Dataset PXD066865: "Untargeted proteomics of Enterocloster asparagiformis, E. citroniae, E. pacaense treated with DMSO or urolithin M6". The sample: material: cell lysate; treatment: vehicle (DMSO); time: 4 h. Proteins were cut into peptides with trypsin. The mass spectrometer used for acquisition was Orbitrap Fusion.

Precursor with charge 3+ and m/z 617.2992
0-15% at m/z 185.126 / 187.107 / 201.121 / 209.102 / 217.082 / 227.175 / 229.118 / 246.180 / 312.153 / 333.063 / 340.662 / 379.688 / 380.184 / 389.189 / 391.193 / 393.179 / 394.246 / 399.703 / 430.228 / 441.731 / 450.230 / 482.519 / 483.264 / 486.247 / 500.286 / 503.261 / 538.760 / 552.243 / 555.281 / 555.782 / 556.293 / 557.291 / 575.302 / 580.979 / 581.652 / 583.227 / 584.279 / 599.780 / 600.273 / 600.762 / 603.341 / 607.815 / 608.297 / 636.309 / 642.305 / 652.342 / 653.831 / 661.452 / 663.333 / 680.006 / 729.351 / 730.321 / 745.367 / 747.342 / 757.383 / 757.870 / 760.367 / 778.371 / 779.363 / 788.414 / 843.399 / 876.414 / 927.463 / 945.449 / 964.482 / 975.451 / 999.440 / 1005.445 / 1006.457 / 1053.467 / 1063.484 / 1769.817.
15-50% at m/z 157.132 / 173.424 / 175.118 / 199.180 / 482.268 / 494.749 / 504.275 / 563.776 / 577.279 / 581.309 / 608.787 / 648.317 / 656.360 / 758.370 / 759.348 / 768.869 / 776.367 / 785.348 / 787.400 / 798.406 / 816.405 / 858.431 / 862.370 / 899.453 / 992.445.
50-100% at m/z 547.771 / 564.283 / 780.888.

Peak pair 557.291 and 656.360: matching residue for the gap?
A residue mass of 99.068, that of valine (V), matches the observed gap of 99.069.

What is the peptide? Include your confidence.
AKVEEVMASEQASDEVK, probability 0.99

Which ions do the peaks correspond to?
246.180 → y_2
577.279 → y_5
648.317 → y_6
776.367 → y_7
992.445 → y_9
1063.484 → y_10
557.291 → b_5
656.360 → b_6
787.400 → b_7
858.431 → b_8
758.370 → y_7-H2O
759.348 → y_7-NH3
379.688 → y_7-H2O²⁺
380.184 → y_7-NH3²⁺
927.463 → b_9-H2O

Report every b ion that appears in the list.
b5, b6, b7 and b8.

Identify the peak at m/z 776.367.
The annotation at m/z 776.367 is y_7, which stands for the last 7 residues (QASDEVK), charge 1+.

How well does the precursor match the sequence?
-0.9 ppm, based on a calculated m/z of 617.2998.

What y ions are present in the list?
y2, y5, y6, y7, y9 and y10.